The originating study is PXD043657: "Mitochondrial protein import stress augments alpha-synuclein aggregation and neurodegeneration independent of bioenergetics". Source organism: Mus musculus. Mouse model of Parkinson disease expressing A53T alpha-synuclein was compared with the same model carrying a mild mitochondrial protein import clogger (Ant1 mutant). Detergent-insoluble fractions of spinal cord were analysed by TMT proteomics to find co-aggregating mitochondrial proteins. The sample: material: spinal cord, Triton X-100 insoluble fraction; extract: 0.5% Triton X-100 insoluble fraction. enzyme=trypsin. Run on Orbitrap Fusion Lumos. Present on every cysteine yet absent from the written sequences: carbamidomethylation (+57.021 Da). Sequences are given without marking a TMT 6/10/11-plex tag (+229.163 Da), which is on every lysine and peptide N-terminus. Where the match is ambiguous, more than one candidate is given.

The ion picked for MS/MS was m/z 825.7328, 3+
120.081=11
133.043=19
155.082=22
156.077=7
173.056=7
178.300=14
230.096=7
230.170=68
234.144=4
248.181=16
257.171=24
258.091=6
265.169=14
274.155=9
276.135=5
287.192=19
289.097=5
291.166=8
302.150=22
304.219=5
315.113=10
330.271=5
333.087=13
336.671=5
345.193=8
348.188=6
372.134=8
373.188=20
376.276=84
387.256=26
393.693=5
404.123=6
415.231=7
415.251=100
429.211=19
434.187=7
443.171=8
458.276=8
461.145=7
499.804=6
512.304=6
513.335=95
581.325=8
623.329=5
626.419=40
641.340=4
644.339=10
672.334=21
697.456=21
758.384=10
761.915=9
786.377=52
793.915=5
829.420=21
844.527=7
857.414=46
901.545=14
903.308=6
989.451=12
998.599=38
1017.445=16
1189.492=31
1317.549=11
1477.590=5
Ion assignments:
- 376.276: y1
- 513.335: y2
- 257.171: y2(2+)
- 626.419: y3
- 697.456: y4
- 844.527: y5
- 901.545: y6
- 998.599: y7
- 499.804: y7(2+)
- 287.192: b1
- 415.251: b2
- 512.304: b3
- 672.334: b4
- 786.377: b5
- 857.414: b6
- 1017.445: b7
- 1189.492: b9
- 1317.549: b10
- 1477.590: b11
- 387.256: a2
- 644.339: a4
- 758.384: a5
- 829.420: a6
- 989.451: a7
- 155.082: internal PG
- 173.056: internal GD
- 230.096: internal PC-28
- 258.091: internal PC
- 276.135: internal GFA
- 289.097: internal QC
- 302.150: internal PGF
- 315.113: internal CPG
- 333.087: internal CGD
- 372.134: internal PCN
- 373.188: internal PGFA
- 404.123: internal DQC
- 443.171: internal PCNA
- 461.145: internal CGDQ
- 623.329: internal PGFALH
- 120.081: imm F
- 133.043: imm C(cam)
- 230.170: tag ion
Likeliest peptide: GQPCNACGDQCPGFALHK (prob. 0.99)
Mods: only the fixed ones
Chemical formula: C98[13C]8H165N29[15N]2O31S3
Error: +4.3 ppm
Share of listed intensity explained: 84%
Backbone bonds with an ion: 16 of 17
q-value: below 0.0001
Protein: Prickle planar cell polarity protein 2 (Prickle2, A7YQ68)
Species: Mus musculus
Precursor neutral mass: 2474.177 Da
Order not fixed by the main ion series: G8-D9